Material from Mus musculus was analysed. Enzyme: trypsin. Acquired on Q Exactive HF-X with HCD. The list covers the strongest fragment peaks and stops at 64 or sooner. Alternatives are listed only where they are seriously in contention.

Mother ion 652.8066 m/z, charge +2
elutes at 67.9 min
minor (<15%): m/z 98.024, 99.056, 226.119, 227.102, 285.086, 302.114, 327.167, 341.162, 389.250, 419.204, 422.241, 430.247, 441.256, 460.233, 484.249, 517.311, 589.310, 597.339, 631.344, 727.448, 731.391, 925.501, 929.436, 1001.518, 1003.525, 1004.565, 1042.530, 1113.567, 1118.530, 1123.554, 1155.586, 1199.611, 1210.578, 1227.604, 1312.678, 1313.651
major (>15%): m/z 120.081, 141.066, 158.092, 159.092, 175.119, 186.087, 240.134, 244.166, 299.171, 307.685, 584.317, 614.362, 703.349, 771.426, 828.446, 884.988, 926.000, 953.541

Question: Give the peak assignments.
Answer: y2 (244.166), y3 (430.247), y5 (584.317), y6 (731.391), y10 (1118.530), b2 (302.114), imm. F (120.081), imm. W (159.092)

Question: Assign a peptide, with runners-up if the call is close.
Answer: WDNGTFPGWPK
Match confidence: 99%
Other possibilities: none

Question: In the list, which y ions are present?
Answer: y2, y3, y5, y6 and y10.